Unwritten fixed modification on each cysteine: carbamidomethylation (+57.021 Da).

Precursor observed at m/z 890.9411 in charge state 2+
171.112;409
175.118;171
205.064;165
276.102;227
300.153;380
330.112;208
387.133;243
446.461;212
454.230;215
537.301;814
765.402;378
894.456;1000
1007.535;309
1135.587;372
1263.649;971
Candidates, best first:
1. GLEAM[Oxidation]GAQIEVEGGYIK 0.99
Modifications: oxidation on M5 | Chemical formula: C77H125N19O27S | Mass error: -2.1 ppm | Bonds covered: 8 of 16 | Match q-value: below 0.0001
Assigned peaks:
ion	m/z
b2	171.112
int. M[Oxidation]G	205.064
b3	300.153
y5	537.301
y7	765.402
y8	894.456
y9	1007.535
y10	1135.587
y12	1263.649

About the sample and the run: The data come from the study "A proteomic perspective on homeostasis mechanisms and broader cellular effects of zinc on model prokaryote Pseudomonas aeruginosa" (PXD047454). The sample was sourced from Pseudomonas aeruginosa PAO1. Recorded for this sample: material: cells; medium: M9 minimal medium; time: 16 h (mid-log phase). Digested with trypsin. Instrument used: Q Exactive.